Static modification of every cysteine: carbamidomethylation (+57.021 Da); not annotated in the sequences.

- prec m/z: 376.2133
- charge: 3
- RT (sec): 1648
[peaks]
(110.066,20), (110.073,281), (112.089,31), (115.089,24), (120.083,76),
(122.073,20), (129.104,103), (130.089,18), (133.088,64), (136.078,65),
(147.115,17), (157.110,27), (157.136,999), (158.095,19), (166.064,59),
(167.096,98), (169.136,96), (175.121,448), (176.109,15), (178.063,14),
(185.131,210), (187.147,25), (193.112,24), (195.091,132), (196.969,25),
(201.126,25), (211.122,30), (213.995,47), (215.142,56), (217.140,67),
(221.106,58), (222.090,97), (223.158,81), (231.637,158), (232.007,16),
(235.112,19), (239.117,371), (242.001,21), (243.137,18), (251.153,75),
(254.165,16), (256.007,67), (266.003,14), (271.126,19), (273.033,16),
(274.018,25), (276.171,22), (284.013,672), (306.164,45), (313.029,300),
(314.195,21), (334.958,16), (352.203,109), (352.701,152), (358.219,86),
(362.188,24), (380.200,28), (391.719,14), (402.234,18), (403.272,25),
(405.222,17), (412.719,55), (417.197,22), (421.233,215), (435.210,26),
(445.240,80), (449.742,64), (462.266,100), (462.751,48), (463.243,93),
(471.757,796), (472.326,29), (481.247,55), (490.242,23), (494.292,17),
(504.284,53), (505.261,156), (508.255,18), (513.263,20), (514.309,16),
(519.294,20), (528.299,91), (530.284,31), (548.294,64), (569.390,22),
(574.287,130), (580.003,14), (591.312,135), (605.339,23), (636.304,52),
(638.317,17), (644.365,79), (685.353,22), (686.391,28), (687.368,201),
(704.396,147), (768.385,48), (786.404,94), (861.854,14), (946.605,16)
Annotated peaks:
ion	m/z
immonium H	110.073
immonium R-NH3	112.089
y1-H2O	157.110
a2	157.136
y1-NH3	158.095
y1	175.121
b2	185.131
internal LT-CO	187.147
internal TH-CO	211.122
internal LT	215.142
internal TH-H2O	221.106
internal HL-CO	223.158
y3^2	231.637
internal TH	239.117
internal LE	243.137
internal HL	251.153
y2-NH3	314.195
internal LTH	352.203
y5^2	352.701
internal HLE-H2O	362.188
internal HLE	380.200
y6-NH3^2	412.719
internal EMR	417.197
y6^2	421.233
y3-NH3	445.240
y3	462.266
y7-H2O^2	462.751
y7-NH3^2	463.243
y7^2	471.757
internal THLE	481.247
y8-H2O^2	519.294
y8^2	528.299
internal LEMR	530.284
y4-NH3	574.287
y4	591.312
y5-H2O	686.391
y5-NH3	687.368
y5	704.396
Candidates, best first:
1) ALTHLEMRR, 0.99
Modified residues: none; Monoisotopic mass: 1125.6077 Da; Matched intensity: 62%; Bond coverage: 7 of 8; Protein: Metastasis-associated protein MTA2 (MTA2, O94776); Position in protein: 619-627; Organism: Homo sapiens; Precursor neutral mass: 1125.618 Da; Order not shown by the fragments: M7-R8

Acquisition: Sample organism: Homo sapiens. For digestion, trypsin was used. Fragmentation by HCD.